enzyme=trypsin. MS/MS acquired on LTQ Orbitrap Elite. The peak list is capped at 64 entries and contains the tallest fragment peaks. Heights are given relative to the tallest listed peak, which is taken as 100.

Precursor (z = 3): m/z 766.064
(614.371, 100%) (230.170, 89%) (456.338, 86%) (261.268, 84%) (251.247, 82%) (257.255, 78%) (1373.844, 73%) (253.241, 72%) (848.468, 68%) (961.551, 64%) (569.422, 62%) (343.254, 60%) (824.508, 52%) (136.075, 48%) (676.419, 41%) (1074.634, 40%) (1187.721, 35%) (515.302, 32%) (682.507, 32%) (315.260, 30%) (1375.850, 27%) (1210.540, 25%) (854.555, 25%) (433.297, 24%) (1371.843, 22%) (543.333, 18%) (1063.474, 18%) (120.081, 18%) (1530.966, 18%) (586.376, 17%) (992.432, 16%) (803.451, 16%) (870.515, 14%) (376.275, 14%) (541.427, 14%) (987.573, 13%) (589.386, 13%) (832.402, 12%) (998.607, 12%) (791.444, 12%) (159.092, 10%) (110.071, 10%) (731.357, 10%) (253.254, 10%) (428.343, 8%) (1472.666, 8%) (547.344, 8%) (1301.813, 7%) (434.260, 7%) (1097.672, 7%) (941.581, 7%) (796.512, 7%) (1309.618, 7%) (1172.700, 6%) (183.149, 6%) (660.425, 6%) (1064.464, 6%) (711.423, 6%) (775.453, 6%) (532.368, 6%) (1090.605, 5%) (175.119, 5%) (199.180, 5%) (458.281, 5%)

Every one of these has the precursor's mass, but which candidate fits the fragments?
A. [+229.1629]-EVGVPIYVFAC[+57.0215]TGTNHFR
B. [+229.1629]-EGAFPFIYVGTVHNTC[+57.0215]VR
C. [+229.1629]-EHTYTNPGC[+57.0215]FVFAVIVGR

Candidate A, [+229.1629]-EVGVPIYVFAC[+57.0215]TGTNHFR. Matches (b and y ions) = 14 for A, 1 for B and 1 for C.

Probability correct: 99%
Explained peaks: [(614.37, "b4"), (230.17, "whole tag"), (824.51, "b6"), (136.08, "imm Y"), (515.30, "b3"), (1210.54, "y10"), (1063.47, "y9"), (120.08, "imm F"), (586.38, "a4"), (992.43, "y8"), (987.57, "b7"), (832.40, "y7"), (110.07, "imm H"), (731.36, "y6"), (1472.67, "y12"), (796.51, "a6"), (1309.62, "y11"), (711.42, "b5"), (175.12, "y1"), (458.28, "b2")]